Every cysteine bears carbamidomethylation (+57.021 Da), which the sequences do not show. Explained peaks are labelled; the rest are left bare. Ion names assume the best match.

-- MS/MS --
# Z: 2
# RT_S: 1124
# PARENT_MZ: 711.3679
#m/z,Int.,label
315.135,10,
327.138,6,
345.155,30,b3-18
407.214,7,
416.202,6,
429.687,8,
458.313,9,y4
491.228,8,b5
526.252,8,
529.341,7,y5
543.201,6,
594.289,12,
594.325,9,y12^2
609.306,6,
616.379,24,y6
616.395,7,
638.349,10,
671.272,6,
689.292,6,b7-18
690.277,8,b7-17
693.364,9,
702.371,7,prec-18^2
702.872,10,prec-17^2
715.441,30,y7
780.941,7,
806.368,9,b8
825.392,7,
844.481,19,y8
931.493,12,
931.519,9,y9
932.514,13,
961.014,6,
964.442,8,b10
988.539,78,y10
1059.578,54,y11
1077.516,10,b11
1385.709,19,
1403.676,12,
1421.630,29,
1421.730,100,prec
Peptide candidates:
1. FSQAGSEVSALLGR - 0.99
PTMs: none
Molecular formula: C61H100N18O21
Calculated mass: 1420.7310 Da
Intensity explained: 68%
Cleavages seen: 10 of 13
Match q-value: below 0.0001
Protein match: ATP synthase subunit beta (atpD, B2UNX4)
Position in protein: 263-276
Protein's organism: Akkermansia muciniphila

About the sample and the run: Organism of origin: Akkermansia muciniphila ATCC BAA-835. Sample conditions: strain: ATCC BAA-835; treatment: monoculture; medium: BHI base medium; material: cell pellet; time: 24 h. Protease: trypsin. The instrument was timsTOF Pro.